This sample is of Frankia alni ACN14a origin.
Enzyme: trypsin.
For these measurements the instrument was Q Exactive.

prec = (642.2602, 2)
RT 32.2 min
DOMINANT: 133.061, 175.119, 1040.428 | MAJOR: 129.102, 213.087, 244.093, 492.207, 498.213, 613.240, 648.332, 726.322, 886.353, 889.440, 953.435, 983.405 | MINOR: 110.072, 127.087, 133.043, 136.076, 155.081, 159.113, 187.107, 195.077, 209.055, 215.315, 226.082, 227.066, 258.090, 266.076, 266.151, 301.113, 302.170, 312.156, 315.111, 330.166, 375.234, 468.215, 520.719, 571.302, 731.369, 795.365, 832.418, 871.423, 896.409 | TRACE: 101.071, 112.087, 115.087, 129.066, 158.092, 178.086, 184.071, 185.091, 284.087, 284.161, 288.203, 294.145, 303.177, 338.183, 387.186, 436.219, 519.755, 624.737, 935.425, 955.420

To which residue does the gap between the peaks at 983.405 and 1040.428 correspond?
The interval measures 57.023 and matches glycine (G), residue mass 57.021.

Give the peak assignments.
1040.428 y8, 175.119 y1, 613.240 y4, 726.322 y5, 244.093 b2, 492.207 y7^2+, 983.405 y7, 886.353 y6, 498.213 y3, 227.066 b2-17, 136.076 Imm-Y, 315.111 int(GPC(+57.02)), 133.043 Imm-C(cam), 301.113 b3, 155.081 int(GP), 226.082 b2-18, 127.087 int(GP-28), 520.719 y8^2+, 258.090 int(PC(+57.02)), 101.071 Imm-Q, 338.183 y2, 158.092 y1-17, 112.087 Imm-R-17, 284.087 b3-17

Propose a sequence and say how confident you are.
DQGPC(+57.02)LDC(+57.02)YR (very strong, 99%)